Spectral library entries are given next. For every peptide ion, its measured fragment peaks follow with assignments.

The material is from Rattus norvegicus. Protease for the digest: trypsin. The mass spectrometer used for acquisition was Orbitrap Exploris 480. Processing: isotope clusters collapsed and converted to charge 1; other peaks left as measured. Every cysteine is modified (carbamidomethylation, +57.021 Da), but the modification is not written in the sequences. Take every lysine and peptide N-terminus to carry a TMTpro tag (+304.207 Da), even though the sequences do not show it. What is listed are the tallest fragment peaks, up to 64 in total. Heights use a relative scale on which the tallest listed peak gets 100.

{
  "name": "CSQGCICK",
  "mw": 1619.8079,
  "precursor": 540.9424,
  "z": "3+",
  "MZ": [1620.9252, 1466.8040, 1461.7906, 1313.6857, 1311.6847, 1309.6805, 1303.6580, 1295.6678, 1293.6617, 1219.7250, 1104.6967, 1064.6030, 1059.5873, 1047.5789, 897.3849, 869.3895, 806.3760, 753.4559, 752.4543, 737.3538, 724.4331, 714.3578, 680.3336, 652.3384, 611.3475, 569.3016, 552.2755, 534.2645, 532.3327, 465.2436, 454.7928, 451.3186, 437.2491, 419.2556, 403.2109, 388.2864, 386.1842, 385.2004, 374.2346, 340.6700, 331.6650, 314.6709, 306.1577, 305.2134, 289.1321, 276.6413, 273.1185, 246.1261, 233.1795, 232.1761, 230.1690, 229.1000, 227.0746, 222.1316, 218.0585, 216.0973, 201.1048, 190.0637, 186.0868, 175.1183, 167.0921, 158.0918, 116.0160, 110.0705],
  "height": [14, 32, 4, 10, 14, 2, 2, 2, 3, 24, 2, 28, 3, 2, 10, 7, 8, 7, 2, 19, 9, 3, 10, 3, 42, 6, 10, 3, 2, 16, 6, 18, 2, 3, 100, 5, 6, 2, 2, 2, 3, 4, 3, 9, 2, 2, 3, 5, 2, 2, 8, 3, 2, 2, 3, 2, 3, 2, 3, 22, 2, 3, 3, 2],
  "ann": ["", "", "", "", "", "", "", "", "", "", "", "", "", "", "b5", "a5", "", "", "", "b4", "y3", "", "b3", "a3", "y2", "", "b2", "b2-18", "", "b1", "", "y1", "a1", "", "", "", "", "", "", "", "", "", "", "tag ion", "", "", "int(SQG)", "", "", "", "", "", "", "", "", "", "", "", "", "", "", "", "", ""]
}
Posterior probability: 99%

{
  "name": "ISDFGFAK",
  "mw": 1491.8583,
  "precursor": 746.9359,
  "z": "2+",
  "MZ": [1492.8599, 1336.7324, 1332.7217, 1323.3700, 1314.0833, 1263.7025, 1188.6520, 1150.7471, 1089.5853, 1042.5513, 988.5338, 971.5140, 944.5289, 925.6088, 873.5131, 859.5123, 824.4459, 817.5064, 813.9998, 767.4232, 730.4819, 726.4453, 704.4240, 683.0217, 660.3117, 641.3378, 620.3561, 617.3919, 526.2542, 522.3562, 505.3286, 496.4766, 490.3228, 451.3186, 404.2816, 388.2871, 376.2866, 376.2509, 352.3946, 318.9254, 305.2135, 280.4375, 258.1594, 235.1180, 233.1793, 230.1686, 227.0809, 216.5398, 207.1236, 175.1183, 172.7878, 169.0968, 159.0908, 136.0752, 122.4396, 120.0804, 110.0708],
  "height": [79, 100, 16, 4, 5, 5, 10, 12, 12, 7, 5, 10, 7, 4, 19, 10, 17, 11, 4, 7, 5, 15, 12, 4, 6, 4, 30, 4, 4, 18, 5, 4, 7, 34, 30, 12, 18, 12, 4, 6, 31, 4, 4, 5, 4, 36, 58, 4, 4, 4, 3, 4, 5, 12, 3, 14, 19],
  "ann": ["prec", "", "", "", "", "", "", "", "", "b7", "y6", "b6", "", "", "y5", "", "b5", "", "", "b4", "", "y4", "", "", "", "", "b3", "", "", "y2", "b2", "", "", "y1", "", "", "", "", "", "", "tag ion", "", "", "", "", "", "", "", "", "", "", "", "", "", "", "imm F", ""]
}
Posterior probability: 99%